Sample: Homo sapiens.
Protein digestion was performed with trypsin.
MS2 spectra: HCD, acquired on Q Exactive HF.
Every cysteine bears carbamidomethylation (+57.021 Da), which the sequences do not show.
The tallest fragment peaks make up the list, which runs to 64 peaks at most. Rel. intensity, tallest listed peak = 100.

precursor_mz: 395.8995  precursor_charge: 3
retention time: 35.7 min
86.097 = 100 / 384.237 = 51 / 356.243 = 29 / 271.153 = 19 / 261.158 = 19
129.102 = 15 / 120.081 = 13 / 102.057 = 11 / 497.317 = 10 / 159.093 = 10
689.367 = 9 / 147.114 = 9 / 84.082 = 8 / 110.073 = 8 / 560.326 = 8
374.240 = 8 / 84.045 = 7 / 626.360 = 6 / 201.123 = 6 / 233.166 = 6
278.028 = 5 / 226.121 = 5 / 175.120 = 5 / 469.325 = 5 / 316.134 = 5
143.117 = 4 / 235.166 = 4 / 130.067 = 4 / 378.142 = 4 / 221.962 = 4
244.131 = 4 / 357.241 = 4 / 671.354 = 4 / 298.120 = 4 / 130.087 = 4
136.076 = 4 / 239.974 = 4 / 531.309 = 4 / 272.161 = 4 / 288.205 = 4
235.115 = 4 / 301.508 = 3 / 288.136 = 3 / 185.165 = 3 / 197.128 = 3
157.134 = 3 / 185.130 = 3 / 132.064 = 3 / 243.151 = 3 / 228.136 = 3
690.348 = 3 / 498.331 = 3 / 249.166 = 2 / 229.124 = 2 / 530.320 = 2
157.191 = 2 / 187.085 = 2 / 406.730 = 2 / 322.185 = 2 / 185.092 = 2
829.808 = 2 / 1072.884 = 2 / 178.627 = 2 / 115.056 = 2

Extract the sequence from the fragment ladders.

The precursor ion (m/z 395.8995, charge 3+) has a neutral mass of 1184.677 Da.

For the y series, read from the C-terminus and start from water plus a proton (19.018):
y1 147.114: +128.096 = K
y2 261.158: +114.044 = N
y3 374.240: +113.082 = L/I
y4 560.326: +186.086 = W
y5 689.367: +129.041 = E
From: last y ion; to: whole peptide (MH+); difference: 496.32 = a stretch of undetermined residues

Here is the b series, read from the N-terminus and starting from a proton (1.007):
b2 271.153: +270.146 = a mass that would fit N + R
b3 384.237: +113.084 = L/I
b4 497.317: +113.080 = L/I
b5 626.360: +129.043 = E

These steps get as far as (270.146 Da)LLEWLNK, leaving the gaps open. Mass does not tell L from I, so L stands for either.

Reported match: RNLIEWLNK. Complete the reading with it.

270.146: RN, 270.144 by calculation
Whole peptide: calculated 1184.667 Da, measured 1184.677.

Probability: 99%
Fragment annotation:
147.114 → y1
261.158 → y2
374.240 → y3
560.326 → y4
689.367 → y5
271.153 → b2
384.237 → b3
497.317 → b4
249.166 → b4(2+)
626.360 → b5
406.730 → b6(2+)
129.102 → y1-H2O
130.087 → y1-NH3
244.131 → y2-NH3
671.354 → y5-H2O
356.243 → a3
469.325 → a4
228.136 → internal NL
84.045 → Imm-E-H2O
84.082 → Imm-K-NH3
86.097 → Imm-L/I
102.057 → Imm-E
159.093 → Imm-W